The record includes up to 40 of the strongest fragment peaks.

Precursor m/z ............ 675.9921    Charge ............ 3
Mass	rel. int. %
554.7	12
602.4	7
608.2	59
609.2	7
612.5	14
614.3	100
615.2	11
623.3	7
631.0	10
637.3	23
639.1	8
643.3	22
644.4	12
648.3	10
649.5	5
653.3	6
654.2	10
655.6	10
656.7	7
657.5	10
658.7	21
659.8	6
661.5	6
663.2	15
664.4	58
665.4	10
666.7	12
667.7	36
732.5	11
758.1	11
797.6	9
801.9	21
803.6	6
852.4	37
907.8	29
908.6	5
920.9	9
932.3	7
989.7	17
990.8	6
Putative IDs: {"VSHTSYQPHGEAPLSSSNK": "99%"}
Mods: none; Elemental formula: C86H132N26O31; Theoretical neutral mass: 2024.9552 Da; Precursor mass error: -0.4 ppm; Share of listed intensity explained: 33%; Bonds covered: 6 of 18; Neutral mass: 2024.954 Da; Order taken from the database: Y6-A12, P13-K19
Fragment ions: {"y17+++": 614.3, "y16++": 852.4, "y18+++": 643.3, "y15++": 801.9, "y12++ or b11++": 612.5, "y14++": 758.1, "y7": 732.5, "y17++": 920.9}

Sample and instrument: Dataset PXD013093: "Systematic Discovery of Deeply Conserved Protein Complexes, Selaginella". The sample analysed here came from Selaginella moellendorffii. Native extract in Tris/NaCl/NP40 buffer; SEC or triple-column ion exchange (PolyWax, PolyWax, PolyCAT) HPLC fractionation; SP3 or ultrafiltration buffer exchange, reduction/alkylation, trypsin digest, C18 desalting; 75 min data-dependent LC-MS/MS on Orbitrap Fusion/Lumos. Sample conditions: run type: fraction series; material: green tissue; extract: native protein extract, size exclusion chromatography; fraction: SEC fraction 26. The digesting enzyme was trypsin. The instrument in this experiment was Orbitrap Fusion Lumos. Fragments were measured at unit resolution, so match them within 0.5 m/z.